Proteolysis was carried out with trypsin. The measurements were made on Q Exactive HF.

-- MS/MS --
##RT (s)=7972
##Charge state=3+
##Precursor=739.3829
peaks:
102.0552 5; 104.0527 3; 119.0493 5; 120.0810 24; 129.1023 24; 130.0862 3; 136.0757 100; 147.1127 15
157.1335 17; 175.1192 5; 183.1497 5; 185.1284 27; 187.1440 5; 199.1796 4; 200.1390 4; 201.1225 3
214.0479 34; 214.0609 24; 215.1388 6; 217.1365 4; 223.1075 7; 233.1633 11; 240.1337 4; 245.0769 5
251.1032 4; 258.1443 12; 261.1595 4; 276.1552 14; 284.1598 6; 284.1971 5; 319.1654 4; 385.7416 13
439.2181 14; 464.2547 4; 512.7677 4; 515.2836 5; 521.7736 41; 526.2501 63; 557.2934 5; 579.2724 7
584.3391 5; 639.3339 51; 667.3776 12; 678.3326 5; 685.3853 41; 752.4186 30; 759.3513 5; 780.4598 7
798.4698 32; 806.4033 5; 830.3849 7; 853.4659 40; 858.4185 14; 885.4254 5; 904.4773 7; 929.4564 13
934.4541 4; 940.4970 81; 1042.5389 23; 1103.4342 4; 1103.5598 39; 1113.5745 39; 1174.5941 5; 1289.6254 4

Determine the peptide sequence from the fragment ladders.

The precursor at m/z 739.3829 with charge 3+ has a neutral mass of 2215.127 Da.

Reading the y ions from the C-terminus, with water plus a proton (19.018) as the start:
y1 147.1127: +128.0949 = K
y2 276.1552: +129.0425 = E
y3 439.2181: +163.0629 = Y
y4 526.2501: +87.0320 = S
y5 639.3339: +113.0838 = L/I
y6 752.4186: +113.0847 = L/I
y7 853.4659: +101.0473 = T
y8 940.4970: +87.0311 = S
y9 1103.5598: +163.0628 = Y
y10 1174.5941: +71.0343 = A
y11 1289.6254: +115.0313 = D
What remains between the final y ion and the whole peptide (MH+)? 926.51 = an unresolved gap

With a proton (1.007) as the starting point, the b ladder from the N-terminus reads:
b2 185.1284: +184.1211 = a mass that would fit A + L/I
b3 284.1971: +99.0687 = V
b 584.3391: +300.1420 = a mass that would fit H + Y, or N + W
b 685.3853: +101.0462 = T
b 798.4698: +113.0845 = L/I
b 1042.5389: +244.0691 = a mass that would fit D + E, or M(+15.99) + P
b 1113.5745: +71.0356 = A

Across the two ladders, b 798.4698 to the complement of y 1289.6254: 129.05 = E

That gives {184.1211}V{300.1420}TLEDAYSTLLSYEK; these steps do not settle the rest. Read L as L or I.

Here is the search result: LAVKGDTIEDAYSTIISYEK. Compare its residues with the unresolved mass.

184.1211 = LA (calculated 184.121)
300.1420 = KGD (calculated 300.143)
Its calculated mass is 2215.126 Da, and the precursor gives 2215.127.

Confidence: 0.99
Fragment ions: imm(E) at 102.0552; y1-H2O at 129.1023; y1-NH3 at 130.0862; imm(Y) at 136.0757; y1 at 147.1127; a2 at 157.1335; b2 at 185.1284; internal-TI-CO at 187.1440; internal-IS at 201.1225; internal-TI at 215.1388; internal-YS-CO at 223.1075; internal-ED at 245.0769; internal-YS at 251.1032; y2-H2O at 258.1443; y2 at 276.1552; b6-NH3++ at 284.1598; b3 at 284.1971; y3 at 439.2181; b10-H2O++ at 512.7677; b10++ at 521.7736; y4 at 526.2501; b11++ at 557.2934; b6 at 584.3391; y5 at 639.3339; b7-H2O at 667.3776; b7 at 685.3853; y6 at 752.4186; b8-H2O at 780.4598; b8 at 798.4698; y7 at 853.4659; y8 at 940.4970; b10 at 1042.5389; y9 at 1103.5598; b11 at 1113.5745; y10 at 1174.5941; y11 at 1289.6254